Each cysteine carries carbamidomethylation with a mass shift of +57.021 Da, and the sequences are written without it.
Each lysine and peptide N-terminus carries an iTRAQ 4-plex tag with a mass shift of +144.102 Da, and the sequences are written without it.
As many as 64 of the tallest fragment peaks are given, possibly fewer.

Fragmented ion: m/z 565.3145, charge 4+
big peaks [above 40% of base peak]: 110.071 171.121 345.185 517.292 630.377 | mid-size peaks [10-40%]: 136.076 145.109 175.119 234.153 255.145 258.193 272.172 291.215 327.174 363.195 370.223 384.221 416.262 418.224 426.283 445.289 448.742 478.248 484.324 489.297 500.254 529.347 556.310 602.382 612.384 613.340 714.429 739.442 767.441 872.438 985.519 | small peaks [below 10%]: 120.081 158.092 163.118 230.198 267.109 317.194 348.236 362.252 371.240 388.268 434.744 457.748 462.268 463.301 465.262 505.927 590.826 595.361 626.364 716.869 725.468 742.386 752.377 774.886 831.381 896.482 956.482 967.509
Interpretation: TAVIQGIHTDHDTLQLVPR
Est. probability: 0.99
Runners-up: none in contention
Modified residues: only the fixed ones | Formula: C96[13C]3H164N29[15N]O30 | Theoretical neutral mass: 2257.2301 Da | Intensity explained: 31% | Bond coverage: 12 of 18 | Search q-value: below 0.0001 | Protein match: Complex III assembly factor LYRM7 (Lyrm7, Q9DA03) | Observed mass: 2257.229 Da
Matched peaks: 110.071 -> H immonium, 416.262 -> b3, 985.519 -> b17-NH3^2+, 145.109 -> intact tag, 612.384 -> y5, 484.324 -> y4, 234.153 -> y4-NH3^2+, 175.119 -> y1, 272.172 -> y2, 478.248 -> b12^3+, 529.347 -> b4, 255.145 -> y2-NH3, 714.429 -> b6, 371.240 -> y3, 590.826 -> b10^2+, 595.361 -> y5-NH3, 725.468 -> y6, 317.194 -> b2, 388.268 -> a3, 158.092 -> y1-NH3, 716.869 -> b12^2+, 462.268 -> y8-H2O^2+

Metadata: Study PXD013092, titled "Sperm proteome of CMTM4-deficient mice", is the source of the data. Taxonomy: Mus musculus. Experimental condition: material: sperm; itraq mix: Cmtm4 knockout and wild type. Protease: trypsin. For these measurements the instrument was Q Exactive.